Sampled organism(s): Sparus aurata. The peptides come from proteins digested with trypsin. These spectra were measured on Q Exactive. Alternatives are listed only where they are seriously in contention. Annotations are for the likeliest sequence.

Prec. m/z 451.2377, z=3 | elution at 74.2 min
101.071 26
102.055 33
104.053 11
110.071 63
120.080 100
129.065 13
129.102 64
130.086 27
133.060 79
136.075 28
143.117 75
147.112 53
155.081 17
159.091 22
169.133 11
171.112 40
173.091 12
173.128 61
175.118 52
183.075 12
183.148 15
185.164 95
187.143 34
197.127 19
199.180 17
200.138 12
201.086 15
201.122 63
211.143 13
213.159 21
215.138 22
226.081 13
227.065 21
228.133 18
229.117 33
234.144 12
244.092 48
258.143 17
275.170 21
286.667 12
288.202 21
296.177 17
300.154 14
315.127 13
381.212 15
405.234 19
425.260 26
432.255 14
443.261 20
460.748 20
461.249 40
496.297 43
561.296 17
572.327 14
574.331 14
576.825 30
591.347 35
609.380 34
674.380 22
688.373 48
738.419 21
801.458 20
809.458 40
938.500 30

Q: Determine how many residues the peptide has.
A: The peptide is 12 residues long.

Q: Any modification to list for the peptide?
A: No, none.

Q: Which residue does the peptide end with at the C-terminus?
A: R = arginine.

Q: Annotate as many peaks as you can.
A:
* 175.12 = y1
* 288.20 = y2
* 425.26 = y3
* 496.30 = y4
* 609.38 = y5
* 738.42 = y6
* 809.46 = y7
* 405.23 = y7(2+)
* 938.50 = y8
* 244.09 = b2
* 315.13 = b3
* 460.75 = y8-18(2+)
* 226.08 = b2-18
* 227.07 = b2-17
* 300.15 = internal AVE
* 101.07 = imm(Q)
* 102.06 = imm(E)
* 110.07 = imm(H)

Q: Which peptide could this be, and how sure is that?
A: DQAVEAELAHLR 0.99

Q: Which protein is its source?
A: Envoplakin-like (LOC115575925, A0A671TZM8), residues 1206 to 1217.

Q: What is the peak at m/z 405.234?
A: Peak m/z 405.234 -> y7(2+): the last 7 residues (AELAHLR), charge 2+.

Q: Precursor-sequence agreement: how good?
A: Error in ppm: +1.5 (calculated m/z 451.2370).

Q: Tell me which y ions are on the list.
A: y1, y2, y3, y4, y5, y6, y7 and y8.